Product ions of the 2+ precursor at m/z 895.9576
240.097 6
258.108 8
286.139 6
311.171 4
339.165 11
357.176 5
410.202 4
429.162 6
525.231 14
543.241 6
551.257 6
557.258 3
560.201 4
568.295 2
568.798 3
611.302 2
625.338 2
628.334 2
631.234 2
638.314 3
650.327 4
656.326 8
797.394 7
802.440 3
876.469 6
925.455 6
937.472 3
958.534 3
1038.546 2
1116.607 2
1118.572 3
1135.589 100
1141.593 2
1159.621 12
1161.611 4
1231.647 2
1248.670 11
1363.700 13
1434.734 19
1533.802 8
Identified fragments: 551.257 y4+; 650.327 y5+; 797.394 y6+; 925.455 y7+; 1038.546 y8+; 1135.589 y9+; 568.295 y9++; 1248.670 y10+; 1363.700 y11+; 1434.734 y12+; 1533.802 y13+; 258.108 b2+; 357.176 b3+; 543.241 b5+; 656.326 b6+; 1141.593 b10+; 1118.572 y9-NH3+; 1231.647 y10-NH3+; 240.097 b2-H2O+; 339.165 b3-H2O+; 410.202 b4-H2O+; 525.231 b5-H2O+; 638.314 b6-H2O+; 628.334 a6+; 286.139 int VAD; 568.798 y9++ isotope
Proposed peptides: {"EQVADIPLQFVNFRD": 0.99}
Elemental formula: C81H123N21O25; Calculated mass: 1789.8999 Da; Mass error: +0.4 ppm; Matched intensity: 83%; Bonds covered: 10 of 14; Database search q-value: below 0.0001; Protein's organism: Ferrimicrobium acidiphilum

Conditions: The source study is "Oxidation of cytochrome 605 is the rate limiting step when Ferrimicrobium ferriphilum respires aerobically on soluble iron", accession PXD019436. Sample species: Ferrimicrobium acidiphilum DSM 19497. Sample details: strain: DSM 19497; material: cells. The proteins underwent trypsin digestion. The spectra come from Orbitrap Fusion, and fragmentation was by HCD.